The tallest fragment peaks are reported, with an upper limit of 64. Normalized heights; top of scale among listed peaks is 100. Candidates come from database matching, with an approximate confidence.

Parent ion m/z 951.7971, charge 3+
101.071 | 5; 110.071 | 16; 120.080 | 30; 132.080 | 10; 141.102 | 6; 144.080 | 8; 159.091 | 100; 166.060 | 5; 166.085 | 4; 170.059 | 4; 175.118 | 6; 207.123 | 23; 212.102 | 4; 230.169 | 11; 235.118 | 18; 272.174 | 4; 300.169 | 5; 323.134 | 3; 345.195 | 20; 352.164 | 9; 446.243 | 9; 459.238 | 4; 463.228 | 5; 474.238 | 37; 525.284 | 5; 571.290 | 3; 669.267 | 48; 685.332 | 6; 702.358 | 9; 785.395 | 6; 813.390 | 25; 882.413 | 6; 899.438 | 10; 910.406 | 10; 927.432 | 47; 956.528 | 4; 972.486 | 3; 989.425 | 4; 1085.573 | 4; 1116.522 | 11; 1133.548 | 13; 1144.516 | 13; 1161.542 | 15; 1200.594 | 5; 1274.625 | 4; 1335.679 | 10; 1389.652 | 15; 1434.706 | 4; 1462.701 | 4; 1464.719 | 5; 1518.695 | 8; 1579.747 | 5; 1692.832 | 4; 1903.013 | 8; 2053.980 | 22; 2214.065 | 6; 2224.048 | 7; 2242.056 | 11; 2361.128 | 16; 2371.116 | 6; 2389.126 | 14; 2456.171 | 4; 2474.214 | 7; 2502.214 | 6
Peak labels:
  166.085 y1 +F
  352.164 y2 +W
  1335.679 y11
  1464.719 y12 +E
  1579.747 y13 +D
  1692.832 y14 +L
  345.195 b1 +[TMT6plex]-D
  474.238 b2 +E
  571.290 b3 +P
  685.332 b4 +N
  813.390 b5 +Q
  927.432 b6 +N
  1161.542 b8 +PH
  1274.625 b9 +L
  1389.652 b10 +D
  1518.695 b11 +E
  2053.980 b16
  2242.056 b18 +TS
  2389.126 b19 +F
  2502.214 b20 +L
  910.406 b6-NH3
  1144.516 b8-NH3
  2224.048 b18-H2O
  2371.116 b19-H2O
  446.243 a2
  785.395 a5
  899.438 a6
  1133.548 a8
  2214.065 a18
  2361.128 a19
  2474.214 a20
  207.123 PH-CO internal
  212.102 PN internal
  235.118 PH internal
  272.174 LW-CO internal
  300.169 LW internal
  463.228 PHLD internal
  101.071 Q immonium
  110.071 H immonium
  120.080 F immonium
  159.091 W immonium
  230.169 whole tag
Possible peptides:
  [TMT6plex]-DEPNQNPHLDEPNRPATSFLWF [0.99]
Elemental formula: C126[13C]4H186N33[15N]O39 | Explained intensity: 79% | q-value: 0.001 | Protein match: C2 domain-containing protein (NEMVEDRAFT_v1g98802, A7RZG6) | Protein positions: 1791-1812 | Protein's organism: Nematostella vectensis | Neutral mass: 2852.369 Da | Cleavage: one end was not made by the enzyme

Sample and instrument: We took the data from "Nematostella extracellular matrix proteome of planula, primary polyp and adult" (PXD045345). The sample was taken from Nematostella vectensis. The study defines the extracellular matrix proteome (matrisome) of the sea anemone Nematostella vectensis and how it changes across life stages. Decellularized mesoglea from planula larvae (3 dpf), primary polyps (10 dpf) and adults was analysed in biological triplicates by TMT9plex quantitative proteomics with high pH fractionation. The sample: material: decellularized mesoglea (extracellular matrix). Protease used: trypsin. The mass spectrometer used for acquisition was Q Exactive.